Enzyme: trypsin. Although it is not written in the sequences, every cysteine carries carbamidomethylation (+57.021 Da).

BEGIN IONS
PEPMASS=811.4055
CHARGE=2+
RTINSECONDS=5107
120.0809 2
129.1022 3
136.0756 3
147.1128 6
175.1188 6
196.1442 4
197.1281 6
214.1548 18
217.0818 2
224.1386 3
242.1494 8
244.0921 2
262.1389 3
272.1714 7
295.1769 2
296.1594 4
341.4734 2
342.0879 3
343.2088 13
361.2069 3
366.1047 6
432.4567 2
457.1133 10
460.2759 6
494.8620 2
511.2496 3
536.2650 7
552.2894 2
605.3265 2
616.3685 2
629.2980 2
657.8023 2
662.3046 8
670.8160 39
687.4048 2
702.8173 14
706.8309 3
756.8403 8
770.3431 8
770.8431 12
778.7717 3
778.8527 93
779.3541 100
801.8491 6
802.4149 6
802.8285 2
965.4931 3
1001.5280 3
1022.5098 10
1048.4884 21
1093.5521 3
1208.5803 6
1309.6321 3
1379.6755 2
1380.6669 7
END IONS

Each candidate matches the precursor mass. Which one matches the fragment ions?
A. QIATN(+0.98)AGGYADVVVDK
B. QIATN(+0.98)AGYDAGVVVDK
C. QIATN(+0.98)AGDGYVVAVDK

Answer: B
Matched b and y ions per candidate: 11 for A, 13 for B and 10 for C.

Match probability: 99%
Peaks accounted for:
| m/z | ion |
|---|---|
| 214.1548 | a2 |
| 1022.5098 | y10 |
| 242.1494 | b2 |
| 1380.6669 | y14 |
| 1208.5803 | y12 |
| 460.2759 | y4 |
| 147.1128 | y1 |
| 296.1594 | b3-NH3 |
| 262.1389 | y2 |
| 361.2069 | y3 |
| 1093.5521 | y11 |
| 136.0756 | imm(Y) |
| 511.2496 | b5-H2O |
| 1309.6321 | y13 |
| 224.1386 | b2-H2O |
| 965.4931 | y9 |
| 129.1022 | y1-H2O |
| 687.4048 | y7 |
| 616.3685 | y6 |
| 244.0921 | int(N(+0.98)AG) |
| 295.1769 | b3-H2O |